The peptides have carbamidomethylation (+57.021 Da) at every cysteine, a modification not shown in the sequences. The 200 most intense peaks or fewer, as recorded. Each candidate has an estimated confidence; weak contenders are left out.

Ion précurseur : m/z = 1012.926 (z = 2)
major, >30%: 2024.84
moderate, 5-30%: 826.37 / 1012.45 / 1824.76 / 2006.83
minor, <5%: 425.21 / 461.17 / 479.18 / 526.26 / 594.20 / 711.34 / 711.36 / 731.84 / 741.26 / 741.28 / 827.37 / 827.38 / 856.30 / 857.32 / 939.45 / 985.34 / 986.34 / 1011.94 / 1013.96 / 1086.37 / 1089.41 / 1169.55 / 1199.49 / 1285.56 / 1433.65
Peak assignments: 425.21 = y3, 461.17 = b4-H2O, 479.18 = b4, 526.26 = y4, 594.20 = b5, 711.34 = y6, 741.28 = b6, 826.37 = y7, 827.38 = y7 M+1, 856.30 = b7, 939.45 = y8, 985.34 = b8, 986.34 = b8 M+1, 1086.37 = b9, 1169.55 = y10, 1199.49 = b10, 1824.76 = y15, 2024.84 = precursor
Best candidate: AEYDDFDETIDGQTYSR (0.99)
Modifications: none | Share of listed intensity explained: 82% | Bonds covered: 11 of 16 | Order not shown by the fragments: A1-E2, Y3-D4, G12-Q13, Y15-R17

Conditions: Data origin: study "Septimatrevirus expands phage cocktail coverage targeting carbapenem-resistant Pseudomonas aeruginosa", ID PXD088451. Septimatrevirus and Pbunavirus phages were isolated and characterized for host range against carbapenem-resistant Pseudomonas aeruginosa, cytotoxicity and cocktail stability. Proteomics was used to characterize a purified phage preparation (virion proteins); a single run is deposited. The protein sample was treated with trypsin for digestion. Instrument: timsTOF HT.